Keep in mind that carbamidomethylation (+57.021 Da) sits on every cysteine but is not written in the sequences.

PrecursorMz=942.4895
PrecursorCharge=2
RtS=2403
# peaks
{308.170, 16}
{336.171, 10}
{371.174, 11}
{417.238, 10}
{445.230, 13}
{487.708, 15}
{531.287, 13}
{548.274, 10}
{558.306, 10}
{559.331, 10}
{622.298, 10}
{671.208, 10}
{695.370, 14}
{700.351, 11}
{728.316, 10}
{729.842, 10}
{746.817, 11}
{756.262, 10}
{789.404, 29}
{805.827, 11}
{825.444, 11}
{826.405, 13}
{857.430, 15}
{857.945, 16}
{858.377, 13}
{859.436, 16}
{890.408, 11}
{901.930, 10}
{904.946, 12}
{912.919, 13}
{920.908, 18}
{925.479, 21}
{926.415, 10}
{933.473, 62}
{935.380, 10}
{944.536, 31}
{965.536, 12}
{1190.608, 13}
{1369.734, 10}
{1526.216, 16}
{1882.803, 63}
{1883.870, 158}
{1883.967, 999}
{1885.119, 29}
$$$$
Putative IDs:
* GLHHLHTIDLTDNELR | strong
Monoisotopic mass: 1882.9650 Da; Precursor mass error: -0.3 ppm; Explained intensity: 63%; Measured neutral mass: 1882.964 Da
Marked peaks:
y3 417.24
y4 531.29
y14^2+ 857.43
b3 308.17
b4 445.23
b5 558.31
b6 695.37
precursor-H2O^2+ 933.47
precursor 1883.97

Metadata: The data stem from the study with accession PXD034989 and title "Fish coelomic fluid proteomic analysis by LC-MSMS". The proteins had been digested by trypsin. The instrument was timsTOF Pro.